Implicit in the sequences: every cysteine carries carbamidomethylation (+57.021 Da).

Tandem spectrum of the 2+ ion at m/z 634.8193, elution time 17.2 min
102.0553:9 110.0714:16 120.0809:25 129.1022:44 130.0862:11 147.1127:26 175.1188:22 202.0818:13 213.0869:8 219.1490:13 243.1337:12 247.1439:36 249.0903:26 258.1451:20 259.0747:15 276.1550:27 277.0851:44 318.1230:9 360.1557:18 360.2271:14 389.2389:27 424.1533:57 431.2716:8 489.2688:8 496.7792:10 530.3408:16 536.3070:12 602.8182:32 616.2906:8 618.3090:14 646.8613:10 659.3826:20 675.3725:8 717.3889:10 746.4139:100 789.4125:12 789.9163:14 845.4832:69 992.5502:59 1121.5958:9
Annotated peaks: y1 +K = 147.11; y3 +QR = 431.27; y4 +V = 530.34; y5 +E = 659.38; y6 +S = 746.41; y7 +V = 845.48; y8 +F = 992.55; y8++ = 496.78; y9 +E = 1121.60; b2 +M[Oxidation]E = 277.09; b3 +F = 424.15; y1-H2O = 129.10; y1-NH3 = 130.09; b2-CH4SO = 213.09; b2-H2O = 259.07; b3-CH4SO = 360.16; a2 = 249.09; prec-CH4SO++ = 602.82; internal FV-CO = 219.15; internal FV = 247.14; E immonium = 102.06; F immonium = 120.08
Best candidate: M[Oxidation]EFVSEVQRK
Confidence: 99%
Modifications: oxidation on M1 | Formula: C54H89N15O18S | Monoisotopic mass: 1267.6231 Da | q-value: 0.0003

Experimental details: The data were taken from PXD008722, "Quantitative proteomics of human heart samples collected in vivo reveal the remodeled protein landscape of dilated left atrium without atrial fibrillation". The sample is from Homo sapiens. Sample conditions: material: right atrium biopsy; clinical group: mitral valve regurgitation; fraction: 7. The digest was prepared with trypsin. MS instrument: Q Exactive | fragmentation: HCD.